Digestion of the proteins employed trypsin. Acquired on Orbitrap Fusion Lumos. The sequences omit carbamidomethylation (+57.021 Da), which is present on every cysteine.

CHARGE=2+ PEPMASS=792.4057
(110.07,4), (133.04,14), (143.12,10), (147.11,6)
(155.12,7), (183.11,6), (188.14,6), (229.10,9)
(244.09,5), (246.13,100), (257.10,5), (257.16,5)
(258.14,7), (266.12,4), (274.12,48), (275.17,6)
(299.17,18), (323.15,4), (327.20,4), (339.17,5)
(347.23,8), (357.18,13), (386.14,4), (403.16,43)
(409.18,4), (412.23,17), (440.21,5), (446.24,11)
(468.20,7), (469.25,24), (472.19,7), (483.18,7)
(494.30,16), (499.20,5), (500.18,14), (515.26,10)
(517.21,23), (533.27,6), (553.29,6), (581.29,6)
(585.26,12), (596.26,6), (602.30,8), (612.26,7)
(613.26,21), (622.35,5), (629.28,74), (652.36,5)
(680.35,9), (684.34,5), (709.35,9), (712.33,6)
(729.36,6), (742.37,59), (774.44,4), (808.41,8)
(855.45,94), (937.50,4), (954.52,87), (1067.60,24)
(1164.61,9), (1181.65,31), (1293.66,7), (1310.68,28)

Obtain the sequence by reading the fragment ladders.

For the precursor at m/z 792.4057 in charge state 2+, the neutral mass is 1582.797 Da.

For the y series, read from the C-terminus and start from water plus a proton (19.018):
y1 147.11: +128.09 = K
y2 275.17: +128.06 = Q
y3 412.23: +137.06 = H
y4 469.25: +57.02 = G
y5 629.28: +160.03 = C(+57.02)
y6 742.37: +113.09 = L/I
y7 855.45: +113.08 = L/I
y8 954.52: +99.07 = V
y9 1067.60: +113.08 = L/I
y10 1181.65: +114.05 = N
y11 1310.68: +129.03 = E
Final y -> MH+: 273.12 = perhaps C(+57.02) + L/I, or S + W (order unknown)

b series, N-terminal end first, starting from the mass of a proton (1.007):
b2 274.12: +273.11 = perhaps C(+57.02) + L/I, or S + W (order unknown)
b3 403.16: +129.04 = E
b4 517.21: +114.05 = N
b6 729.36: +212.15 = perhaps L/I + V (order unknown)

Together the steps give (273.11 Da)ENLVLLCGHQK, with each open stretch written as its mass. Read L as L or I.

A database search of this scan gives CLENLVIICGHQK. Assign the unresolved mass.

- C(+57.02)L: calculated 273.115, observed 273.11
Total: 1582.796 Da calculated, 1582.797 Da from the precursor.

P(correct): 0.99
Annotation:
- imm H, 110.07
- a1, 133.04
- y1, 147.11
- EN internal, 244.09
- a2, 246.13
- y2-H2O, 257.16
- y2-NH3, 258.14
- HQ internal, 266.12
- b2, 274.12
- y2, 275.17
- GHQ internal, 323.15
- NLV internal, 327.20
- LEN-H2O internal, 339.17
- LEN internal, 357.18
- b3, 403.16
- y3, 412.23
- ICGH internal, 468.20
- y4, 469.25
- CGHQ internal, 483.18
- b4-H2O, 499.20
- b4-NH3, 500.18
- b4, 517.21
- b5-NH3, 613.26
- y5, 629.28
- b6-NH3, 712.33
- b6, 729.36
- y6, 742.37
- y7, 855.45
- y8-NH3, 937.50
- y8, 954.52
- y9, 1067.60
- y10-NH3, 1164.61
- y10, 1181.65
- y11-NH3, 1293.66
- y11, 1310.68